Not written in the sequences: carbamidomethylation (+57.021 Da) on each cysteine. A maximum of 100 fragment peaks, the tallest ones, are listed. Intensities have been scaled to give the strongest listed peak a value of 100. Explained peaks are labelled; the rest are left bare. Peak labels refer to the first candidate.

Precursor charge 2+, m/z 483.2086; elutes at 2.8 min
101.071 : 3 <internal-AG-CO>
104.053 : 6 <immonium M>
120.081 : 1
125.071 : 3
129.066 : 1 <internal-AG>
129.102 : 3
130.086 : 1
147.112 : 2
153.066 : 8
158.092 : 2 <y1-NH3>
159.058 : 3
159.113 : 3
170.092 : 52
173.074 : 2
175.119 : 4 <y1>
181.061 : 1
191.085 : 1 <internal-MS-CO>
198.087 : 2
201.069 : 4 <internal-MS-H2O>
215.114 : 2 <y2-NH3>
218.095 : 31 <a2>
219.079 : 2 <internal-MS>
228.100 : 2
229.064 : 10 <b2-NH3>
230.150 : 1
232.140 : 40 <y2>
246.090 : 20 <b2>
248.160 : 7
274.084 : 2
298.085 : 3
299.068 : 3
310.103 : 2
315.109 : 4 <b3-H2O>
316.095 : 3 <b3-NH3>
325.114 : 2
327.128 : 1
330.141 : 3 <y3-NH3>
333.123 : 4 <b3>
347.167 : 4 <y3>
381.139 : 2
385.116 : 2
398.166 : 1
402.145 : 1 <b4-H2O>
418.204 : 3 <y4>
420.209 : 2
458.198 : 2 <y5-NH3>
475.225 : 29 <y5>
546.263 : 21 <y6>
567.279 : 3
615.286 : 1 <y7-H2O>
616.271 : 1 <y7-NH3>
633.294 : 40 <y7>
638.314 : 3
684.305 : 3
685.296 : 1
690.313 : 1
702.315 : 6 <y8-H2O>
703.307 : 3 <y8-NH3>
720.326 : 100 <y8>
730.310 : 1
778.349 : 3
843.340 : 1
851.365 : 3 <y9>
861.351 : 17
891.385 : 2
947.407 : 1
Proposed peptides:
1. NMSSAGADGR [0.99]
PTMs: none
Chemical formula: C35H60N14O16S
Monoisotopic mass: 964.4032 Da
Intensity explained: 71%
Bonds covered: 9 of 9
Neutral mass: 964.403 Da

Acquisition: Proteolytic enzyme: trypsin. The measurements were made on Orbitrap Fusion Lumos.